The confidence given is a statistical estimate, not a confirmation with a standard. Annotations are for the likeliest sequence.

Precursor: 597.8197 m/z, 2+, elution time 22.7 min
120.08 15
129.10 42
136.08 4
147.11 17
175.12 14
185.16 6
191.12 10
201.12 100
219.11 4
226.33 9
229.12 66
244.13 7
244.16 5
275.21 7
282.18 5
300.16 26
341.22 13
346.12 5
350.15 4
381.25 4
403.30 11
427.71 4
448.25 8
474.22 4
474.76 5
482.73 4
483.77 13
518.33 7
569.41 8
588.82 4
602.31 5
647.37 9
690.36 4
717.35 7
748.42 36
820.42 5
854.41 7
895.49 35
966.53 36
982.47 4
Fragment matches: y1 (147.11) | y2 (275.21) | y3 (403.30) | y4 (518.33) | y5 (647.37) | y6 (748.42) | y7 (895.49) | y7(2+) (448.25) | y8 (966.53) | y8(2+) (483.77) | b2 (229.12) | b3 (300.16) | y1-H2O (129.10) | y8-H2O(2+) (474.76) | a2 (201.12) | parent-H2O(2+) (588.82) | int AF-CO (191.12) | int AF (219.11) | int DK (244.13) | int TED (346.12) | int TEDK (474.22) | F immonium (120.08)
ID: DLAFTEDKKK (confidence 0.99)
Modifications: none | Precursor error: -3.6 ppm | Share of listed intensity explained: 81% | Taxon: Rattus norvegicus | Measured neutral mass: 1193.625 Da | Order taken from the database: D1-L2

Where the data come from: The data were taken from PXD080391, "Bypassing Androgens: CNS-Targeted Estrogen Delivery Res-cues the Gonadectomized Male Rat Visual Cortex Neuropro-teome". The analysed material came from Rattus norvegicus. Sample conditions: strain: Brown Norway; material: visual cortex; treatment: orchiectomy. Cleavage enzyme: trypsin. Measured on Orbitrap Exploris 480.